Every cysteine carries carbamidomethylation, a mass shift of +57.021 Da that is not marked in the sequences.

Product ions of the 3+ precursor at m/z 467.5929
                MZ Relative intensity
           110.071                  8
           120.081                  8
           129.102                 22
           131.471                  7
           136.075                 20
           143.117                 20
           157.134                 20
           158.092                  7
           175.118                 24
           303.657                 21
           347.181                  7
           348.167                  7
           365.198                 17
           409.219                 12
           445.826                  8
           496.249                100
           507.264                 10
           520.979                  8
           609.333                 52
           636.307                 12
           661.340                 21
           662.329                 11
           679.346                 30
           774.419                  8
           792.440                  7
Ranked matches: {"QVHVQSLISAYR": "very high, 99%"}
PTMs: none
Error: -0.2 ppm
Cleavages seen: 6 of 11
Fragment ions:
mz,ion
496.249,y4
609.333,y5
679.346,b6
175.118,y1
661.340,b6-H2O
136.075,immonium Y
365.198,b3
409.219,y3
662.329,b6-NH3
110.071,immonium H
774.419,b7-H2O
792.440,b7
347.181,b3-H2O
158.092,y1-NH3
348.167,b3-NH3

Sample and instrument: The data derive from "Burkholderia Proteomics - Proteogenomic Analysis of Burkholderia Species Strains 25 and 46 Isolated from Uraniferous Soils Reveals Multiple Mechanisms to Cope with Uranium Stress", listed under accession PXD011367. Organism of origin: Burkholderia sp. H5.7(2011). Experimental condition: strain: SRS-46; genome: SAMN08567954; material: cells; treatment: untreated (no uranium); dose: 0 µM uranium; time: 1 day; medium: 4 M medium with 0.04% yeast extract. The enzyme used for digestion was trypsin. Note that the instrument was Q Exactive.